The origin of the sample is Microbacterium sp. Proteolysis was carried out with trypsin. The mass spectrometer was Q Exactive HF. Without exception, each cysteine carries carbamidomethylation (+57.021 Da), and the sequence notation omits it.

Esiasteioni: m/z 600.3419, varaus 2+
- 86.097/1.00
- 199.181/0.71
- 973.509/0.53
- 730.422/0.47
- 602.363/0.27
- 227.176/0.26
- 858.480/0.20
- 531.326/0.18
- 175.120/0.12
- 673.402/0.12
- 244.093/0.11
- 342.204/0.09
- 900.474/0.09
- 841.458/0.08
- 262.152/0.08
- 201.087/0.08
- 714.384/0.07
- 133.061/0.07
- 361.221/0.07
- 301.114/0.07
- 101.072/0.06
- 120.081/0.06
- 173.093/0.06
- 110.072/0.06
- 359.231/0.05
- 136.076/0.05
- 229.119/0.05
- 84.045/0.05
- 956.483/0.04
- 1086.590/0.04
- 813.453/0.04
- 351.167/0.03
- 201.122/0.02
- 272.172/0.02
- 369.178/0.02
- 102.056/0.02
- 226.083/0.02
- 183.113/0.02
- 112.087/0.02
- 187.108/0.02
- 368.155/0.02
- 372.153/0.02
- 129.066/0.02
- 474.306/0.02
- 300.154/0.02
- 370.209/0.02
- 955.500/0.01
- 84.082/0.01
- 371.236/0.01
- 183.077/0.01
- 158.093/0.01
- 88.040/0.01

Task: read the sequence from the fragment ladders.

At charge 2+, a precursor m/z of 600.3419 gives a neutral mass of 1198.669 Da.

We read the y series from the C-terminus, starting from water plus a proton (19.018):
y1 175.120: +156.102 = R
y2 262.152: +87.032 = S
y3 361.221: +99.069 = V
y4 474.306: +113.085 = L/I
y5 531.326: +57.020 = G
y6 602.363: +71.037 = A
y7 673.402: +71.039 = A
y8 730.422: +57.020 = G
y9 858.480: +128.058 = Q
y10 973.509: +115.029 = D
y11 1086.590: +113.081 = L/I
End of the y ladder to MH+: 113.09 = L/I

b-ion series, N-terminus onward, starting at 1.007 (a proton):
b2 227.176: +226.169 = a gap consistent with L/I + L/I
b3 342.204: +115.028 = D

The peptide LLDQGAAGLVSR is the match, with a theoretical mass of 1198.667 Da. The masses do not tell L from I, so that choice is not read from the ladders.

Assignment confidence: secure, 99%
Annotated peaks:
- y1+, 175.120
- y2+, 262.152
- y3+, 361.221
- y4+, 474.306
- y5+, 531.326
- y6+, 602.363
- y7+, 673.402
- y8+, 730.422
- y9+, 858.480
- y10+, 973.509
- y11+, 1086.590
- b2+, 227.176
- b3+, 342.204
- y1-NH3+, 158.093
- y9-NH3+, 841.458
- y10-H2O+, 955.500
- y10-NH3+, 956.483
- a2+, 199.181
- int. GA, 129.066
- int. VS, 187.108
- int. LD-CO, 201.122
- int. LD, 229.119
- int. DQ, 244.093
- int. DQG, 301.114
- int. DQGA, 372.153
- immonium Q-NH3, 84.045
- immonium L/I, 86.097
- immonium D, 88.040
- immonium Q, 101.072
- immonium R-NH3, 112.087